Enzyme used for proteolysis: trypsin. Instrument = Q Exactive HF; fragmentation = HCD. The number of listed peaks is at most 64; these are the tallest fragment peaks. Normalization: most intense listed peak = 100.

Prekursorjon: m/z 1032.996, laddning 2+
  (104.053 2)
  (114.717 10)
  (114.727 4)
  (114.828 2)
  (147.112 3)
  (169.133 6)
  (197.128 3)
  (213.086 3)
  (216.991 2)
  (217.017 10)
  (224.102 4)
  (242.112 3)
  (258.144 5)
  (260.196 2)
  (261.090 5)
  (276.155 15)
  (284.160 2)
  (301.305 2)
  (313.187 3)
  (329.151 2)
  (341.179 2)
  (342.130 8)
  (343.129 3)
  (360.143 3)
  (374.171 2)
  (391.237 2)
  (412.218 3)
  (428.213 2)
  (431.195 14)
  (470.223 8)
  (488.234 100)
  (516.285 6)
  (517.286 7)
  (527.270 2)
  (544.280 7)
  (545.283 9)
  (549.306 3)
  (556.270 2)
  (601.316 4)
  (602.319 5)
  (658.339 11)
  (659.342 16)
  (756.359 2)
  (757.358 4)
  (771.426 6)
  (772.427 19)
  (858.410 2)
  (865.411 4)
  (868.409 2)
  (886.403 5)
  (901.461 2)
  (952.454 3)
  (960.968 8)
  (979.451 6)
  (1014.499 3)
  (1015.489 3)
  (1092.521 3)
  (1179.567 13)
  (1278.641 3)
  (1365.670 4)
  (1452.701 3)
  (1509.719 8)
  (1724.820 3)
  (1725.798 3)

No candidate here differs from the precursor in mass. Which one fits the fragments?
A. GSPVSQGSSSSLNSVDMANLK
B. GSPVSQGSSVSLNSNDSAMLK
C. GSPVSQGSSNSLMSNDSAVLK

(B)
Matches (b and y ions) = 12 for A, 18 for B and 12 for C.

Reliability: 99%
Peaks accounted for: 104.053 is immonium M, 147.112 is y1, 224.102 is b3-H2O, 242.112 is b3, 260.196 is y2, 284.160 is SPV internal, 313.187 is a4, 341.179 is b4, 391.237 is y3, 412.218 is PVSQ internal, 428.213 is b5, 549.306 is y5, 556.270 is b6, 865.411 is y8, 868.409 is b10-H2O, 952.454 is y19-NH3²⁺, 960.968 is y19²⁺, 979.451 is y9, 1092.521 is y10, 1179.567 is y11, 1278.641 is y12, 1365.670 is y13, 1452.701 is y14, 1509.719 is y15, 1724.820 is y17